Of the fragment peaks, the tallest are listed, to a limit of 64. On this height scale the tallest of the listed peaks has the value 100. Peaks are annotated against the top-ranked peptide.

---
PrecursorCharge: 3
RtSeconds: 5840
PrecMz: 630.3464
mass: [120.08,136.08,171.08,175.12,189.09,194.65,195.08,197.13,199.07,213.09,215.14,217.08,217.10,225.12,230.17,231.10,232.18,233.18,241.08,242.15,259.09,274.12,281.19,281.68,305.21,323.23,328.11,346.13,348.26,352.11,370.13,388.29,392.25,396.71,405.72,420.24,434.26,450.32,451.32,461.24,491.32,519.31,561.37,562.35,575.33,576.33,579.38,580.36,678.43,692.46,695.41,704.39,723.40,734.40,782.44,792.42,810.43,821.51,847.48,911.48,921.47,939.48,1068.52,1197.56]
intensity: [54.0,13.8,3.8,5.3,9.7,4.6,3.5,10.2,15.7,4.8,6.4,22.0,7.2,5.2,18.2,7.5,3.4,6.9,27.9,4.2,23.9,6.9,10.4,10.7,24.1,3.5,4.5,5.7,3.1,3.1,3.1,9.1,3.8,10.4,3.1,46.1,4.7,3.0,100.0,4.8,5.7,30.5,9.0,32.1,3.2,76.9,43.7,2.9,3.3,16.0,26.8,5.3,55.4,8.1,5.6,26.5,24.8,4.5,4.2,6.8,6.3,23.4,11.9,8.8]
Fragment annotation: 451.32 y1 +K(tmtpro), 579.38 y2 +Q, 692.46 y3 +L, 821.51 y4 +E, 420.24 b1 +(tmtpro)-D, 519.31 b2 +V, 576.33 b3 +G, 723.40 b4 +F, 810.43 b5 +S, 939.48 b6 +E, 1068.52 b7 +E, 1197.56 b8 +E, 561.37 y2-H2O, 562.35 y2-NH3, 281.68 y2-NH3^2+, 792.42 b5-H2O, 921.47 b6-H2O, 392.25 a1, 491.32 a2, 695.41 a4, 782.44 a5, 911.48 a6, 189.09 int SE-CO, 199.07 int SE-H2O, 217.08 int SE, 231.10 int EE-CO, 241.08 int EE-H2O, 242.15 int LQ, 259.09 int EE, 328.11 int SEE-H2O, 346.13 int SEE, 120.08 imm(F), 305.21 intact tag
Best candidate: (tmtpro)-DVGFSEEELQK(tmtpro), probability 0.99
Modified residues: a TMTpro tag on the N-terminus and a TMTpro tag on K11 | Chemical formula: C71[13C]14H135N15[15N]4O28 | Calculated mass: 1888.0075 Da | Bonds covered: 10 of 10 | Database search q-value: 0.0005 | Residues whose order the peaks leave open: none

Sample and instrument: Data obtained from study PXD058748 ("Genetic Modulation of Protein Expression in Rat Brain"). Sampled organism(s): Rattus norvegicus. The digestion used trypsin. Precursors were fragmented using HCD; instrument: Orbitrap Fusion.